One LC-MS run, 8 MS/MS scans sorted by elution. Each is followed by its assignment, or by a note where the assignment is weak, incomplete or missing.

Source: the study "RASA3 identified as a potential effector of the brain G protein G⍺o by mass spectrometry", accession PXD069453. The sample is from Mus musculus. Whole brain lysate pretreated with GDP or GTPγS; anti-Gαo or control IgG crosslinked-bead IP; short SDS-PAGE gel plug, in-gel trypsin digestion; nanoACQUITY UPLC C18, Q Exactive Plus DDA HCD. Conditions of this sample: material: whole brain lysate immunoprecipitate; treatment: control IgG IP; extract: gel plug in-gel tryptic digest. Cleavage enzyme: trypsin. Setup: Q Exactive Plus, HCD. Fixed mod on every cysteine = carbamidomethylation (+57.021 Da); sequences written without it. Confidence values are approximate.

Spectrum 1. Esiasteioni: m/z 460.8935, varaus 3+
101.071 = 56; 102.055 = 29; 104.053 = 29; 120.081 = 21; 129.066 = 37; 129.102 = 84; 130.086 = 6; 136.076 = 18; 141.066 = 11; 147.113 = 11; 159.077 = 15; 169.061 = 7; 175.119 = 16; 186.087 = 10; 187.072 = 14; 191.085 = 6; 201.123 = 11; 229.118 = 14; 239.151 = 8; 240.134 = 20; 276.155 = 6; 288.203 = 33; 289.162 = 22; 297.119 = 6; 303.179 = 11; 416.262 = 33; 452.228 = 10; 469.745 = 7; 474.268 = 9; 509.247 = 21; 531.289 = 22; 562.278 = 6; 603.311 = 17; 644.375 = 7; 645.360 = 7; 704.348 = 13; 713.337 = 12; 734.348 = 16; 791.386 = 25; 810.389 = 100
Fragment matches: 810.389: y8, 101.071: a2, 129.066: b2, 102.055: E immonium, 289.162: y3, 509.247: y5, 120.081: F immonium, 136.076: Y immonium, 175.119: y1, 159.077: EG-CO internal, 187.072: EG internal, 713.337: y7, 452.228: y4, 186.087: GQ internal, 169.061: EG-H2O internal, 469.745: y9^2+, 297.119: b4-H2O
Proposed sequence: GAEGQKPGFGYGGR
Match probability: 0.99
Lower-ranked matches: none
Theoretical neutral mass: 1379.6582 Da
Measured neutral mass: 1379.659 Da

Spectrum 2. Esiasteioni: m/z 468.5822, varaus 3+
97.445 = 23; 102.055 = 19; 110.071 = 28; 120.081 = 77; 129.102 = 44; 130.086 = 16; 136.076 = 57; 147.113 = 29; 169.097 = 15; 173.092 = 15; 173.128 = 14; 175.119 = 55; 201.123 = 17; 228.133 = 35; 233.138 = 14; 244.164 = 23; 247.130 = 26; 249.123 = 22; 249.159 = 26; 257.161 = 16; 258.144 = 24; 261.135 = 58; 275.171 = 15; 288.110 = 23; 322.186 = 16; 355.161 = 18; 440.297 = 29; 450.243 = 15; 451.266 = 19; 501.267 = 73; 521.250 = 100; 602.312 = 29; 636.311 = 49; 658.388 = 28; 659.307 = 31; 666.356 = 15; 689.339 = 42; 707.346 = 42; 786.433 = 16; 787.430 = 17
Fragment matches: 521.250: b4, 501.267: y4, 261.135: b2, 136.076: Y immonium, 129.102: y1-H2O, 689.339: b6, 147.113: y1, 602.312: y5, 110.071: H immonium, 258.144: y2-NH3, 102.055: E immonium, 355.161: PEQ internal, 257.161: y2-H2O, 130.086: y1-NH3, 786.433: y7, 169.097: PA internal, 275.171: y2, 233.138: a2
Proposed sequence: [+26.0157]-PHPYPALTPEQK
Match probability: 0.85
Lower-ranked matches: none
Theoretical neutral mass: 1402.7245 Da
Measured neutral mass: 1402.725 Da

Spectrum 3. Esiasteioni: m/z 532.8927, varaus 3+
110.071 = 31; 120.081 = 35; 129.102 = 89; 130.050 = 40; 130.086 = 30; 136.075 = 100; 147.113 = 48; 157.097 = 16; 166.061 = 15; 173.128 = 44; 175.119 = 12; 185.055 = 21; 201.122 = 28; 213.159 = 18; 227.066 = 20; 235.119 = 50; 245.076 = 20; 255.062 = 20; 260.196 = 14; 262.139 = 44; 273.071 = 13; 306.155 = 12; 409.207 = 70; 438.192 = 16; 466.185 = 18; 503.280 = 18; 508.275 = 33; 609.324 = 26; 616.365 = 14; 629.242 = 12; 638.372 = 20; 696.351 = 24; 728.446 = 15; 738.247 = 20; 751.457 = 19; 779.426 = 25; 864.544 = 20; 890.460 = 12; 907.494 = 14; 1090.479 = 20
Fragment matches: 136.075: Y immonium, 129.102: y1-H2O, 409.207: y3, 235.119: PH internal, 147.113: y1, 262.139: y2, 173.128: TV-CO internal, 130.050: a1, 120.081: F immonium, 508.275: y4, 110.071: H immonium, 130.086: y1-NH3, 201.122: TV internal, 609.324: y5, 696.351: y6, 255.062: b2-H2O, 245.076: a2, 738.247: b6, 1090.479: y9, 466.185: PHAC internal, 273.071: b2, 306.155: PHA internal
Proposed sequence: [+42.0106]-DDPHACYSTVFDK
Match probability: 0.80
Lower-ranked matches: none
Measured neutral mass: 1595.656 Da

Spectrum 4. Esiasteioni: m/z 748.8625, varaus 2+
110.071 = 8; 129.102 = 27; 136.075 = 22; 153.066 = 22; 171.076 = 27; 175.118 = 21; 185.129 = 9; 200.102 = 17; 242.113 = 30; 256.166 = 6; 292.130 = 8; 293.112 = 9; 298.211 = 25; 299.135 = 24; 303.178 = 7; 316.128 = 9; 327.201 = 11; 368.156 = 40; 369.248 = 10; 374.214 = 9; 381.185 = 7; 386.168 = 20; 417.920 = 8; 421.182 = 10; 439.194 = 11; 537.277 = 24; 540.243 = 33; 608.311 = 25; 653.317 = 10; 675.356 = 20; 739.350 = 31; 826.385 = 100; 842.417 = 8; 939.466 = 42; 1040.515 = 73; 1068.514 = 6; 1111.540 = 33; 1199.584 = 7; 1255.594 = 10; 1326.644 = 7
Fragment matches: 826.385: y8, 1040.515: y10, 939.466: y9, 368.156: b5-H2O, 1111.540: y11, 540.243: b7-H2O, 739.350: y7, 242.113: b3, 171.076: b2, 608.311: y6, 299.135: b4, 537.277: y5, 153.066: b2-H2O, 136.075: Y immonium, 175.118: y1, 386.168: b5, 200.102: AGA internal, 439.194: b6-H2O, 653.317: b8-H2O, 1255.594: y13, 374.214: y4, 292.130: YAG internal, 303.178: y3, 1326.644: y14
Proposed sequence: [+42.0106]-AGAGSATLSMAYAGAR
Match probability: 0.85
Lower-ranked matches: none
Theoretical neutral mass: 1495.7089 Da
Measured neutral mass: 1495.710 Da

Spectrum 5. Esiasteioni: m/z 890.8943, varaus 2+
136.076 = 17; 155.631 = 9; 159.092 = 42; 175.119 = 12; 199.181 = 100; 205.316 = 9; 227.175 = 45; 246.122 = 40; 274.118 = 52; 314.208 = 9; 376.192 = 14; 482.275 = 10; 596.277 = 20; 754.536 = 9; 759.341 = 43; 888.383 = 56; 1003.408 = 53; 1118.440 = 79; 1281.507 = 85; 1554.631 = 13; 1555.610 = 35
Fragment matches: 199.181: a2, 1281.507: y10, 1118.440: y9, 888.383: y7, 1003.408: y8, 274.118: SW internal, 227.175: b2, 759.341: y6, 159.092: W immonium, 246.122: SW-CO internal, 596.277: y5, 136.076: Y immonium, 376.192: y3, 1554.631: y12, 175.119: y1, 482.275: b4-H2O, 314.208: b3
Proposed sequence: LISWYDN[+0.9840]EYGYSNR
Match probability: 0.99
Lower-ranked matches: none
Theoretical neutral mass: 1779.7740 Da
Measured neutral mass: 1779.774 Da

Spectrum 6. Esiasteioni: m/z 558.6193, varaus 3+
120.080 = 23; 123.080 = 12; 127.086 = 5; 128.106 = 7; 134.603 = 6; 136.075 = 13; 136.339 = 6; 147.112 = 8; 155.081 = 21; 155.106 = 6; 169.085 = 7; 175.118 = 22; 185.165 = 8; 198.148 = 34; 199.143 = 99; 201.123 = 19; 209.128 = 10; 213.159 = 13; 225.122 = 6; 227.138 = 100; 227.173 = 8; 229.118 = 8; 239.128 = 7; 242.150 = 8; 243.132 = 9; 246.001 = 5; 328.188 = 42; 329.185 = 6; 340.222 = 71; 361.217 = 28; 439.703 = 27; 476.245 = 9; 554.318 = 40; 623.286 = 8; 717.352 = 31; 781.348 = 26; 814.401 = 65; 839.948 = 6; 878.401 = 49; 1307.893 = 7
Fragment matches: 227.138: b2, 199.143: a2, 340.222: b3, 814.401: y8-CH4SO, 878.401: y8, 328.188: LVD internal, 554.318: b5, 717.352: y7-CH4SO, 361.217: y3, 439.703: y8^2+, 781.348: y7, 175.118: y1, 155.081: PG internal, 201.123: DL-CO internal, 213.159: LV internal, 209.128: b2-H2O, 243.132: LE internal, 476.245: y4, 623.286: y5, 185.165: LV-CO internal, 227.173: IL internal, 229.118: DL internal, 225.122: LE-H2O internal, 127.086: PG-CO internal
Proposed sequence: [+42.0106]-AILVDLEPGTM[+15.9949]DSVR
Match probability: 0.90
Lower-ranked matches: none
Theoretical neutral mass: 1672.8342 Da
Measured neutral mass: 1672.836 Da

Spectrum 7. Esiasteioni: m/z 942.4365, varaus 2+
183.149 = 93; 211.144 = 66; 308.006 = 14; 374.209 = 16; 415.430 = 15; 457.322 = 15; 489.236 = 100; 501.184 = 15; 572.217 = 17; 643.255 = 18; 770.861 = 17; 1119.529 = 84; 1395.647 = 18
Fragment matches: 489.236: b4, 183.149: a2, 1119.529: y10, 211.144: b2, 1395.647: y12, 374.209: b3
Proposed sequence: [+26.0157]-ALYDFEPENEGELGFK
Match probability: 0.40
Lower-ranked matches: none
Measured neutral mass: 1882.858 Da

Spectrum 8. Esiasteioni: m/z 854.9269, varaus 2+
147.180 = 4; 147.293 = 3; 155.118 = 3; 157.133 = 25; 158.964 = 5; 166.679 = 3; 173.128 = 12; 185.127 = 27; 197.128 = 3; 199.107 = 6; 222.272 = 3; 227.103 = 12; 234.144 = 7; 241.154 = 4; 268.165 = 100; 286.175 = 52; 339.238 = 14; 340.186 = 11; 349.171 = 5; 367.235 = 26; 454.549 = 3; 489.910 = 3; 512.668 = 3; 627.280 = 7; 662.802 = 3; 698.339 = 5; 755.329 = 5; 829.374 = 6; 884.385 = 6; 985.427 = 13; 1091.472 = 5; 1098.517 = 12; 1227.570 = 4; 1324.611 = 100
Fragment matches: 268.165: b3-H2O, 1324.611: y11, 286.175: b3, 185.127: b2, 367.235: b4-H2O, 157.133: a2, 985.427: y8, 1098.517: y9, 227.103: PE internal, 340.186: PEL internal, 627.280: y5, 234.144: y2, 884.385: y7, 199.107: PE-CO internal, 755.329: y6, 698.339: PELTQ[+0.9840]Q internal, 349.171: y3, 1227.570: y10, 662.802: y11^2+, 197.128: VP internal
Proposed sequence: ALTVPELTQ[+0.9840]QMFDSK
Match probability: 0.90
Lower-ranked matches: ALTVPELTQQ[+0.9840]MFDSK, 0.10
Theoretical neutral mass: 1707.8389 Da
Measured neutral mass: 1707.839 Da